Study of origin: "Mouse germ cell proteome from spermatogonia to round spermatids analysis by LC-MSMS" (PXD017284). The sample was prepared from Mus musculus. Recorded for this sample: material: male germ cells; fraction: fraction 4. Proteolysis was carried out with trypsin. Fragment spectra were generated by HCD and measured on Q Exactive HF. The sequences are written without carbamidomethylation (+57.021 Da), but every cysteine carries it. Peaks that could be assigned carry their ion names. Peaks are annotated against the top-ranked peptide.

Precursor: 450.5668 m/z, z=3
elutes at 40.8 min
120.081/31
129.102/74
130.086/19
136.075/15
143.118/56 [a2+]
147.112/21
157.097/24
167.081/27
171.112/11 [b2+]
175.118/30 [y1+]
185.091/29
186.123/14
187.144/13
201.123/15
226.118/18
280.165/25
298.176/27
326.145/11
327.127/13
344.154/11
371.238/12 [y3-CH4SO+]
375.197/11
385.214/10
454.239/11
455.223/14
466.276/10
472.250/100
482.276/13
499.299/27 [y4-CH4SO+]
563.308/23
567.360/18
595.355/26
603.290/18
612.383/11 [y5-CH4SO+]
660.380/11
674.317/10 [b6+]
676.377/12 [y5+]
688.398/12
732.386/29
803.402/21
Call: IGKDEMLQM[Oxidation]IR
Confidence: 0.85
Lower-ranked matches: another sequence or form (0.15)
Mods: oxidation on M9 | Matched intensity: 19% | Protein: SWI/SNF-related matrix-associated actin-dependent regulator of chromatin subfamily A member 5 (Smarca5, Q91ZW3)